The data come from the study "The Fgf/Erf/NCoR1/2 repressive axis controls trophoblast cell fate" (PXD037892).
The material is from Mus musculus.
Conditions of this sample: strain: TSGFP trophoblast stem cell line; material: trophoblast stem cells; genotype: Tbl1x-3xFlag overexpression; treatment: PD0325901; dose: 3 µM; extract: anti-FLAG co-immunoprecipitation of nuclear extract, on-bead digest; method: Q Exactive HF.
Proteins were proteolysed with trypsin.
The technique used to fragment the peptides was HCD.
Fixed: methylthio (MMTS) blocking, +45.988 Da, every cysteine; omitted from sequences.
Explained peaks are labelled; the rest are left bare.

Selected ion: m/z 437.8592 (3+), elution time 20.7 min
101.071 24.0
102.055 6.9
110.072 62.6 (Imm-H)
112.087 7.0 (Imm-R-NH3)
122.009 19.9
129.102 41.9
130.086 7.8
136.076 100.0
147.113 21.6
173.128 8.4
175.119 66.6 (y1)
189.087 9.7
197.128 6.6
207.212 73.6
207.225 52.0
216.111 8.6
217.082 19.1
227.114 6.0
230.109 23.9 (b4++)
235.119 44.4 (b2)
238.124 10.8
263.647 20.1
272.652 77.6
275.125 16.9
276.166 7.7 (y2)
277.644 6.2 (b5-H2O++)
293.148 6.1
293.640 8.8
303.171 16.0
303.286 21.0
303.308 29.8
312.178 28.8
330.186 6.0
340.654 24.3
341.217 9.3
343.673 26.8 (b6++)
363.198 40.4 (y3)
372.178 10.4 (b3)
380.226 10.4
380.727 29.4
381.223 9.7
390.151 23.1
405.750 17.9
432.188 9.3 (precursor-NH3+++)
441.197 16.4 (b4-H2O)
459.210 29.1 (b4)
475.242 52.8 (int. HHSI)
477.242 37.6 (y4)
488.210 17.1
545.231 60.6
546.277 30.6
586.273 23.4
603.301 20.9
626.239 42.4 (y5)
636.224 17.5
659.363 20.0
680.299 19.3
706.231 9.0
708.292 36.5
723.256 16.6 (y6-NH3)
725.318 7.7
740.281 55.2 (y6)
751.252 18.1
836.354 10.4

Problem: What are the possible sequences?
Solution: PHHSINCNSTR [99%]

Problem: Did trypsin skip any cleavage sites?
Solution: No missed sites.

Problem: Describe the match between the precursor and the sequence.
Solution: Calculated m/z: 437.8609; error: -3.8 ppm.

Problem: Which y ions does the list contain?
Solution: y1, y2, y3, y4, y5 and y6.

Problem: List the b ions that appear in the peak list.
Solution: b2, b3, b4 and b6.